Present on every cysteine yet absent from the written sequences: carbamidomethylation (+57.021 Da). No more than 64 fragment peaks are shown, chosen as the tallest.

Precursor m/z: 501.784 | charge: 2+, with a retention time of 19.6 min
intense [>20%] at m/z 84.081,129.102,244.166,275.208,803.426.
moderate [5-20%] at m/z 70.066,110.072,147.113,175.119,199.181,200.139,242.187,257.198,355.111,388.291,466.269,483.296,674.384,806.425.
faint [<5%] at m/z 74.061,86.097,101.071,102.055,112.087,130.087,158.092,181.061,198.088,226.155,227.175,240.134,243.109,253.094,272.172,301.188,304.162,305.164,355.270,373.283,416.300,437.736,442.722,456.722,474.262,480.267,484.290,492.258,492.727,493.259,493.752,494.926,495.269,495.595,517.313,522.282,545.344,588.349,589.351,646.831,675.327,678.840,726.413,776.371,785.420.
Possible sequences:
* KAEEKLER: highly likely
Molecular formula: C42H75N13O15 | Monoisotopic mass: 1001.5506 Da | Bonds covered: 6 of 7 | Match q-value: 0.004 | Organism: Homo sapiens | Neutral mass: 1001.553 Da | Residues the ladder does not order: K5-L6
Fragment matches:
84.08: immonium K-NH3
86.10: immonium L/I
102.06: immonium E
112.09: immonium R-NH3
158.09: y(1)-NH3+
175.12: y(1)+
200.14: b(2)+
301.19: a(3)+
304.16: y(2)+
437.74: y(7)++
545.34: y(4)+
674.38: y(5)+
785.42: y(6)-H2O+
803.43: y(6)+

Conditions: The biological material was derived from Homo sapiens. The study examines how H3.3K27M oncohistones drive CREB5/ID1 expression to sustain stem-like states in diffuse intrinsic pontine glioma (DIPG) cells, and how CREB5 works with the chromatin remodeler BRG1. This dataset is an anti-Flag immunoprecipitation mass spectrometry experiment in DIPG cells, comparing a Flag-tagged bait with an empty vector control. Sample details: material: cells; extract: anti-Flag immunoprecipitation. Protease used: trypsin. Acquisition: HCD on Q Exactive HF.